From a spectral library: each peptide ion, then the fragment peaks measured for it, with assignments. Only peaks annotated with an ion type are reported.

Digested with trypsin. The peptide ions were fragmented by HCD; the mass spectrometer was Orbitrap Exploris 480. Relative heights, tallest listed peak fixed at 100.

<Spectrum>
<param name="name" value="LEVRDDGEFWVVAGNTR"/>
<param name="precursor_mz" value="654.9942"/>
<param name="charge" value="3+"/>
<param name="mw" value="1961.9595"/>
<peakList>
<pt mz="120.081" int="69" assignment="imm(F)"/>
<pt mz="143.118" int="11" assignment="int. VA-28"/>
<pt mz="159.092" int="100" assignment="imm(W)"/>
<pt mz="171.112" int="11" assignment="int. VA"/>
<pt mz="175.119" int="18" assignment="y(1)"/>
<pt mz="215.139" int="10" assignment="a(2)"/>
<pt mz="447.231" int="33" assignment="y(4)"/>
<pt mz="518.268" int="55" assignment="y(5)"/>
<pt mz="617.336" int="70" assignment="y(6)"/>
<pt mz="624.285" int="7" assignment="b(10)(2+)"/>
<pt mz="716.405" int="33" assignment="y(7)"/>
<pt mz="728.361" int="8" assignment="b(6)"/>
<pt mz="902.482" int="8" assignment="y(8)"/>
<pt mz="914.421" int="34" assignment="b(8)"/>
<pt mz="1033.494" int="12" assignment="a(9)"/>
<pt mz="1061.489" int="55" assignment="b(9)"/>
<pt mz="1219.568" int="11" assignment="a(10)"/>
<pt mz="1247.568" int="22" assignment="b(10)"/>
</peakList>
</Spectrum>
Match confidence: firm, 99%